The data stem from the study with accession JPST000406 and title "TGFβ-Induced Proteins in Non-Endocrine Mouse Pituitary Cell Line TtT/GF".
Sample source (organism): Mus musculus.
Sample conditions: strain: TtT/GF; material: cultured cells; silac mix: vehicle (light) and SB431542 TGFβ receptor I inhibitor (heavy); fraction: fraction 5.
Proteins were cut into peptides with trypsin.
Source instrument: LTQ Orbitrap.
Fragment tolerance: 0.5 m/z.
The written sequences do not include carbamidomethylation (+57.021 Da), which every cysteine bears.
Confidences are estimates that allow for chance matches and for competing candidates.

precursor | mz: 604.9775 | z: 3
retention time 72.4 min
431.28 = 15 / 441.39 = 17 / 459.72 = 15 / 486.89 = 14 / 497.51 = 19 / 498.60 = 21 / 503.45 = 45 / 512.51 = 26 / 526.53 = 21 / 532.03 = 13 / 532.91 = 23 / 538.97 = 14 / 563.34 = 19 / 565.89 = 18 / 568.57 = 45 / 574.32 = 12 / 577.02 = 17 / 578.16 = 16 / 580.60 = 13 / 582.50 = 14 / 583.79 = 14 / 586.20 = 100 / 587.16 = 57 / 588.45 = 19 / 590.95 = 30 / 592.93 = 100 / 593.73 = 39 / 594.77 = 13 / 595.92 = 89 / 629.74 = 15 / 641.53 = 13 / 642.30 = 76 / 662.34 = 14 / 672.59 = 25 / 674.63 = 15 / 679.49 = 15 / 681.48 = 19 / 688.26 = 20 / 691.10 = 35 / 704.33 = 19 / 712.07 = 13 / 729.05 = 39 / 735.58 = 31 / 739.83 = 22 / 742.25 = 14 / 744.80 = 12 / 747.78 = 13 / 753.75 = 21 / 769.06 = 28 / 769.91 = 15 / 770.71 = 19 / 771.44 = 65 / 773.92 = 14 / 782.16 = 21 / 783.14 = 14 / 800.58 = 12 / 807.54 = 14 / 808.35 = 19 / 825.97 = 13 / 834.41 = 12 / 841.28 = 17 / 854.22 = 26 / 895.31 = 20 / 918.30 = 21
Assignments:
642.30 y(6)
771.44 y(7) +E
918.30 y(8) +F
459.72 y(8)²⁺
503.45 y(9)²⁺ +S
808.35 b(7)
895.31 b(8) +S
586.20 b(10)²⁺ +FE
629.74 b(11)²⁺ +S
753.75 b(13)²⁺ +TF
Candidate peptides:
- VHILDTESFESTFGPK[Label:13C(6)], probability 99%
Chemical formula: C76[13C]6H123N19O27; Calculated monoisotopic mass: 1811.9037 Da; Mass error: +3.8 ppm; Intensity explained: 24%; Bond coverage: 6 of 15; Protein: Nucleolar GTP-binding protein 2 (Gnl2, Q99LH1); Organism: Mus musculus; Order not shown by the fragments: V1-E7, T12-F13, G14-K16